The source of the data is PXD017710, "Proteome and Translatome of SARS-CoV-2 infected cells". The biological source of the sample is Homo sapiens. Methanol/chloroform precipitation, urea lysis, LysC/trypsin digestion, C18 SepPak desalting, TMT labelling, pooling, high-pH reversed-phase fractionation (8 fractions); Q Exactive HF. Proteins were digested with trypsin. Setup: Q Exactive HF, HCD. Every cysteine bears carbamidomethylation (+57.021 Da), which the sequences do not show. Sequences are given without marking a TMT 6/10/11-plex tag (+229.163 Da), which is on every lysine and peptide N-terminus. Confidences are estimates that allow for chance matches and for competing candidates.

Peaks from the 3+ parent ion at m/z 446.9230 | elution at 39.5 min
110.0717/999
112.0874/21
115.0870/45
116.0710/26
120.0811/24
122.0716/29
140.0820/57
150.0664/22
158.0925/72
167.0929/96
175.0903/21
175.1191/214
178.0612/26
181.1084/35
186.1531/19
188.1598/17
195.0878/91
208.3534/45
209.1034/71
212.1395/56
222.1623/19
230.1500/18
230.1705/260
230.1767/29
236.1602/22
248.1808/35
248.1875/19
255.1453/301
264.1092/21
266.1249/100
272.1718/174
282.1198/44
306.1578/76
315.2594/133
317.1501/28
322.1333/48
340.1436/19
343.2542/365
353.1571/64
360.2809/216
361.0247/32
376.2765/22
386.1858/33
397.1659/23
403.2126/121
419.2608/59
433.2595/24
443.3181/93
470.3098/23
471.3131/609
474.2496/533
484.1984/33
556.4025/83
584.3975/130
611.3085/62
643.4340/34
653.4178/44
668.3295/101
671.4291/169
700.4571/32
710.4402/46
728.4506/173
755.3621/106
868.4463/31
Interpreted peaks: {"y1": 175.1191, "y2": 272.1718, "y3": 403.2126, "y4": 474.2496, "y5": 611.3085, "y5^2+": 306.1578, "y6": 668.3295, "y7": 755.3621, "y8": 868.4463, "b1": 343.2542, "b2": 471.3131, "b3": 584.3975, "b4": 671.4291, "b5": 728.4506, "b6^2+": 433.2595, "y1-NH3": 158.0925, "y2-NH3": 255.1453, "y3-NH3": 386.1858, "b4-H2O": 653.4178, "b5-H2O": 710.4402, "a1": 315.2594, "a2": 443.3181, "a3": 556.4025, "a4": 643.4340, "a5": 700.4571, "int GH-CO": 167.0929, "int HA-CO": 181.1084, "int GH": 195.0878, "int HA": 209.1034, "int SGH-H2O": 264.1092, "int GHA": 266.1249, "int SGH": 282.1198, "int HAM": 340.1436, "int SGHA": 353.1571, "int GHAM": 397.1659, "imm(H)": 110.0717, "imm(R-NH3)": 112.0874, "whole tag": 230.1705}
ID: LQLSGHAMPR 0.99
Precursor mass error: +2.3 ppm
Backbone bonds with an ion: 9 of 9
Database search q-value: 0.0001
From protein: Stromal interaction molecule 1 (STIM1, Q13586)
Protein positions: 157-166
Precursor neutral mass: 1337.747 Da